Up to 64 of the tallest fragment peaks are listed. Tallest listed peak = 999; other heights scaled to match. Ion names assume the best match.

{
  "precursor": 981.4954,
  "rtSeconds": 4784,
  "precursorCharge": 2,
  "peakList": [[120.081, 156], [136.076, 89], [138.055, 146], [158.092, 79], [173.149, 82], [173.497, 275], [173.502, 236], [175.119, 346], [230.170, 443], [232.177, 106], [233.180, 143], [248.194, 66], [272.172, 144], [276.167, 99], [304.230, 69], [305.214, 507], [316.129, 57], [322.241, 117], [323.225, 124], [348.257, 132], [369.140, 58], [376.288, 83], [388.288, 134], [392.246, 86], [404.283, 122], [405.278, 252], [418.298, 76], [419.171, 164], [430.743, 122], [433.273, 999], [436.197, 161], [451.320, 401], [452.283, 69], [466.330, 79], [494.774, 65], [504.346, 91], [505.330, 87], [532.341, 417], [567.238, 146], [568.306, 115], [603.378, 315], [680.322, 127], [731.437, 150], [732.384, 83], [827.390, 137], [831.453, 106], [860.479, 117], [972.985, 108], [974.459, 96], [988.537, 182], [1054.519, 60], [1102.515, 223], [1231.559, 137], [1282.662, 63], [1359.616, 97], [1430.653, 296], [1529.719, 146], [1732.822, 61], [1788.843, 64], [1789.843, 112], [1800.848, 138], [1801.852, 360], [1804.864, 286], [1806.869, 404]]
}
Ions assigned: 175.119: y_1 | 276.167: y_2 | 436.197: y_3 | 567.238: y_4 | 680.322: y_5 | 827.390: y_6 | 974.459: y_7 | 1102.515: y_8 | 1231.559: y_9 | 1359.616: y_10 | 1430.653: y_11 | 1529.719: y_12 | 433.273: b_1 | 532.341: b_2 | 603.378: b_3 | 731.437: b_4 | 860.479: b_5 | 988.537: b_6 | 158.092: y_1-NH3 | 419.171: y_3-NH3 | 405.278: a_1 | 504.346: a_2 | 972.985: prec-NH3 2+ | 120.081: imm(F) | 305.214: intact tag
First choice: (+304.21)-QVAQEQFFLMC(+57.02)TR (prob. 99%)
Precursor mass error: -3.1 ppm
Matched intensity: 50%
Backbone bonds with an ion: 12 of 12
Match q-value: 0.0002
Taxon: Rattus norvegicus
Order not shown by the fragments: none

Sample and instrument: The sample was obtained from Rattus norvegicus. Sample conditions: material: whole brain. Protein cleavage by trypsin. Precursors were fragmented using HCD; instrument: Orbitrap Fusion.